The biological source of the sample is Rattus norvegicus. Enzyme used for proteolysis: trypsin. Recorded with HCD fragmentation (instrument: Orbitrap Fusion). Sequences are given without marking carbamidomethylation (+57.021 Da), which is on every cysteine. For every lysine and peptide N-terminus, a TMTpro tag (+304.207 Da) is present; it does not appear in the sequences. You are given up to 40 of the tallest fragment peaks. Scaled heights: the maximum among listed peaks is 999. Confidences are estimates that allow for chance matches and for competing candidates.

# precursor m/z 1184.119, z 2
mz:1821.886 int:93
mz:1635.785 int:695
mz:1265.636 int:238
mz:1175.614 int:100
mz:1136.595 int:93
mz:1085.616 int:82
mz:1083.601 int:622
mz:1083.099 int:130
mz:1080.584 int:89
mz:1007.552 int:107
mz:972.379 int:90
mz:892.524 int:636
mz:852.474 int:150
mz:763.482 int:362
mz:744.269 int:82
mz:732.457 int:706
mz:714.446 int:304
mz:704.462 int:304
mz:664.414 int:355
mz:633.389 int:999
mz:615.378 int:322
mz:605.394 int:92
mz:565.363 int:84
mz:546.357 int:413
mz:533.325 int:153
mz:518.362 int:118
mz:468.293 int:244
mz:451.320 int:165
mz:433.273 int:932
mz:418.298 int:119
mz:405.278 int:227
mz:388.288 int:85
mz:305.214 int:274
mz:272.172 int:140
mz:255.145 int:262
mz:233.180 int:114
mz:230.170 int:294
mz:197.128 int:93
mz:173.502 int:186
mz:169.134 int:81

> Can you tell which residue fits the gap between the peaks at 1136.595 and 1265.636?
Gap 129.041: glutamate (E), residue mass 129.043.

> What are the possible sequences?
QLSVPASDEEDEVPVPVPR [0.99]

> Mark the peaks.
169.134: VP-CO internal
197.128: VP internal
255.145: y2-NH3
272.172: y2
305.214: cleaved tag
405.278: a1
433.273: b1
468.293: y4
518.362: a2
546.357: b2
605.394: a3
615.378: b3-H2O
633.389: b3
664.414: y6
704.462: a4
714.446: b4-H2O
732.457: b4
763.482: y7
892.524: y8
1007.552: y9
1136.595: y10
1175.614: precursor-NH3 2+
1265.636: y11
1635.785: y15
1821.886: y17

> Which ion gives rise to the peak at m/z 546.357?
The ion at m/z 546.357 is b2, corresponding to the first 2 residues (QL), charge 1+.

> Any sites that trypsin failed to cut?
It has none.

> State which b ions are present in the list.
b1, b2, b3 and b4.